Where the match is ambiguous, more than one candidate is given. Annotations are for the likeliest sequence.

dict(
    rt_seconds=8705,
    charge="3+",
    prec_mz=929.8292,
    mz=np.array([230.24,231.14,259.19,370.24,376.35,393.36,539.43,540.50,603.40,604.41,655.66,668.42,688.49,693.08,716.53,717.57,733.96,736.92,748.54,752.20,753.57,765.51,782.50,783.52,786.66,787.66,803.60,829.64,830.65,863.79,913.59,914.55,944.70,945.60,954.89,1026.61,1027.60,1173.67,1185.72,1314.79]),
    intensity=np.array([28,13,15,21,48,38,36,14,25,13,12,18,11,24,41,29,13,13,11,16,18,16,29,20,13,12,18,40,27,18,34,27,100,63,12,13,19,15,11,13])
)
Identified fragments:
376.35 → y1
539.43 → y2
668.42 → y3
782.50 → y4
913.59 → y5
1026.61 → y6
1173.67 → y7
393.36 → b1
603.40 → b3
716.53 → b4
829.64 → b5
944.70 → b6
1185.72 → b9
693.08 → b11 2+
765.51 → y4-NH3
1027.60 → y16-H2O 2+
688.49 → a4
540.50 → y2 isotope
604.41 → b3 isotope
945.60 → b6 isotope
Best candidate: [TMT6plex]-YPLIIDPSGQATEFIMNEYK[TMT6plex]
Confidence: 99%
Modified residues: a TMT 6/10/11-plex tag on the N-terminus and a TMT 6/10/11-plex tag on K20
Theoretical neutral mass: 2786.4606 Da
Precursor error: +1.8 ppm
Matched intensity: 63%
Bond coverage: 14 of 19
Precursor neutral mass: 2786.466 Da

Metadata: Species of origin: Homo sapiens. Cleavage enzyme: trypsin. Fragment spectra were generated by HCD and measured on Orbitrap Fusion. Fragment masses are of low resolution, good to about 0.5 m/z.